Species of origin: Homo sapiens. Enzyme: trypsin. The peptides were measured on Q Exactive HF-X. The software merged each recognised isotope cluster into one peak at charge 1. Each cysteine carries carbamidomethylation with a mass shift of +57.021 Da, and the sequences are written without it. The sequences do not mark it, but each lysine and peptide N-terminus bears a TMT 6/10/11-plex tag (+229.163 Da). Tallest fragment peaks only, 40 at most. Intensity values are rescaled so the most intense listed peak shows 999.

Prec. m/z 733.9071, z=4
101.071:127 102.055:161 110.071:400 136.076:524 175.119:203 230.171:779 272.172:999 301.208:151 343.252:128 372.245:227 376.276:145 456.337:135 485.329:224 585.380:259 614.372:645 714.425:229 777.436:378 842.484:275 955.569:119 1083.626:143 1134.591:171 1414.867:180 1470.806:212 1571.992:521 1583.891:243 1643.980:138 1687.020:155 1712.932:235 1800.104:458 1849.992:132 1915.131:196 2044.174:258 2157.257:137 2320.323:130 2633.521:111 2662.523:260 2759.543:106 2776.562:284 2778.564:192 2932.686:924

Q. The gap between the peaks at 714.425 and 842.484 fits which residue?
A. The spacing comes out at 128.059. That corresponds to glutamine (Q), residue mass 128.059.

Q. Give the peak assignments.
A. 376.276 -> y1 +K | 1470.806 -> y8 | 1583.891 -> y9 +I | 1712.932 -> y10 +E | 1849.992 -> y11 +H | 343.252 -> b1 +L | 456.337 -> b2 +L | 585.380 -> b3 +E | 714.425 -> b4 +E | 842.484 -> b5 +Q | 955.569 -> b6 +L | 1083.626 -> b7 +Q | 101.071 -> imm(Q) | 102.055 -> imm(E) | 110.071 -> imm(H) | 230.171 -> intact tag

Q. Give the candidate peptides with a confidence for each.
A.
#1 LLEEQLQHEISNKMEEFK - 0.99